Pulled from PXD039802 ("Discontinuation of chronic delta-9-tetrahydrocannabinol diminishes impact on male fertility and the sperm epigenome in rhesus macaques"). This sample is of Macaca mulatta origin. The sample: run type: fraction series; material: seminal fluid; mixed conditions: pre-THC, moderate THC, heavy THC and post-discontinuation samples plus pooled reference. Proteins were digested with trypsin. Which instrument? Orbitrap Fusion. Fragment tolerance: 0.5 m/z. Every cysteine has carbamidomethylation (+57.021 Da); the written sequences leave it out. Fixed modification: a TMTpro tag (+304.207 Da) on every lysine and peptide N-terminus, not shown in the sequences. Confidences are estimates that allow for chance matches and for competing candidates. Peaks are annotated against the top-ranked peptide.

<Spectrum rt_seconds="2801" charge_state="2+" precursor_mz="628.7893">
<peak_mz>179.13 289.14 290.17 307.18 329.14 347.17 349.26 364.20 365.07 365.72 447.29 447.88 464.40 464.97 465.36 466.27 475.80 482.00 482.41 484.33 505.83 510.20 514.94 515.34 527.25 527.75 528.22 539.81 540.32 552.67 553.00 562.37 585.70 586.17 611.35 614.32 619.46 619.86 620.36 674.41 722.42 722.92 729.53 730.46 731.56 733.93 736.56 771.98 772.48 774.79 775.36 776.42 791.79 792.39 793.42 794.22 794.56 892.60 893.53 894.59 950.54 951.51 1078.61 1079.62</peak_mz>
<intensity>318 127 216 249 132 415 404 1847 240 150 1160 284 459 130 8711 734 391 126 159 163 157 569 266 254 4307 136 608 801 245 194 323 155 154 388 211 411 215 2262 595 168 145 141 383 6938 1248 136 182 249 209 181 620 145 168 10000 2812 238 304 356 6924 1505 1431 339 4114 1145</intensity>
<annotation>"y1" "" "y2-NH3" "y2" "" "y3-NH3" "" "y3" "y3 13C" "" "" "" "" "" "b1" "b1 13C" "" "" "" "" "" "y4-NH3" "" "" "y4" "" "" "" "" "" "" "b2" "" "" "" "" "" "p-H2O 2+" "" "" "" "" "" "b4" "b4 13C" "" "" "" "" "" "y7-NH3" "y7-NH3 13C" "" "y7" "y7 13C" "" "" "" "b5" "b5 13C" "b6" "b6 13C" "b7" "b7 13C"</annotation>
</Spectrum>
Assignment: CPPAYGQC, very high, 99%
Chemical formula: C47[13C]7H82N12[15N]2O16S2
Calculated monoisotopic mass: 1255.5650 Da
Error: -0.8 ppm
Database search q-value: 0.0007
Order not fixed by the main ion series: P3-A4